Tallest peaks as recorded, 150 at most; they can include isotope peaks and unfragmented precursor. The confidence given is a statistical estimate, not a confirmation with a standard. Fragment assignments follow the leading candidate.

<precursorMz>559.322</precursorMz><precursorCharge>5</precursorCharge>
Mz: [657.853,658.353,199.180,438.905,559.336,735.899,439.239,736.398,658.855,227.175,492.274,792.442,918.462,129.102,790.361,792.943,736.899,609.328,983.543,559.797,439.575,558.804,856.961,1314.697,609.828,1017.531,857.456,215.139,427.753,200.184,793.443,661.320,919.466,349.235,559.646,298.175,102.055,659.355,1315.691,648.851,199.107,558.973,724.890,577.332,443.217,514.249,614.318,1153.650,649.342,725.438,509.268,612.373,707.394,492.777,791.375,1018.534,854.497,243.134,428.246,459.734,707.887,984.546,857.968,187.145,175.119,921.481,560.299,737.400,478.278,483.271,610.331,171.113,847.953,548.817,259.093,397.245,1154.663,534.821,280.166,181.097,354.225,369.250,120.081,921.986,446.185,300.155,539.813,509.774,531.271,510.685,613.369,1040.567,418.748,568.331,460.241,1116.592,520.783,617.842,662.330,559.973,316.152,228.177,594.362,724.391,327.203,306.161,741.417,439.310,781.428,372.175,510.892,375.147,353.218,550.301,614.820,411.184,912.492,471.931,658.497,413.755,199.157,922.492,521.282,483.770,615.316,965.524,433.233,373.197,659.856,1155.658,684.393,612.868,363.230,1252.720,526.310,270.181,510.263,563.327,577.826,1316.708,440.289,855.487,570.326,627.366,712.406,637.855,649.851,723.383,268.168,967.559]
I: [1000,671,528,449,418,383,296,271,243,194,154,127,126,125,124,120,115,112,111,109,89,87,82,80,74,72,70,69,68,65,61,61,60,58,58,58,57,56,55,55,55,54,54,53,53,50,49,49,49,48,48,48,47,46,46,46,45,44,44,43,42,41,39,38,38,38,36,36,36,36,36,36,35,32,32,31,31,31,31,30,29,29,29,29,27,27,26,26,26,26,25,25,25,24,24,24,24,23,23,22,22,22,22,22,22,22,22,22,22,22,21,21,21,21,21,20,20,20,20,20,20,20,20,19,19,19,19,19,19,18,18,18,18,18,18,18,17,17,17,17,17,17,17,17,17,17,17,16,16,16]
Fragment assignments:
mz,ion
102.055,Imm-E
120.081,Imm-F
171.113,LG internal
175.119,y1
181.097,PT-18 internal
187.145,TL-28 internal
199.107,PT internal
199.180,a2
200.184,a2+i
215.139,TL internal
227.175,b2
228.177,b2+i
243.134,LE internal
259.093,EE internal
270.181,LGV internal
280.166,VPT-18 internal
298.175,VPT internal
300.155,ELG internal
306.161,y2
327.203,PTK internal
369.250,b7^2
372.175,LEE internal
397.245,VPTV internal
438.905,y11^3
439.239,y11^3+i
439.575,y11^3+2i
440.289,IPTK internal
443.217,y3
459.734,y7^2
471.931,y12^3
509.268,y8^2
509.774,y8^2+i
514.249,y4
609.328,y10^2
609.828,y10^2+i
610.331,y10^2+2i
612.373,PTKIAT internal
648.851,y11-18^2
649.342,y11-17^2
657.853,y11^2
658.353,y11^2+i
658.855,y11^2+2i
659.355,y11^2+3i
661.320,y5
707.394,y12^2
735.899,y13^2
736.398,y13^2+i
736.899,y13^2+2i
737.400,y13^2+3i
790.361,y6
792.442,y14^2
792.943,y14^2+i
793.443,y14^2+2i
847.953,y15-18^2
856.961,y15^2
857.456,y15^2+i
918.462,y7
919.466,y7+i
921.481,y16^2
921.986,y16^2+i
922.492,y16^2+2i
1017.531,y8
1018.534,y8+i
1116.592,y9
1314.697,y11
1315.691,y11+i
Putative peptide: LIPTKIATLEELGVPTVVKEFAHMR
Match probability: 0.99
PTMs: none; Formula: C128H214N32O35S; Bond coverage: 18 of 24; Taxon: Akkermansia muciniphila

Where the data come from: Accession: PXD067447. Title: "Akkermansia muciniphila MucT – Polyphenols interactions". Species: Akkermansia muciniphila ATCC BAA-835. Cleavage enzyme: trypsin. Instrument: Orbitrap Exploris 480; fragmentation: HCD.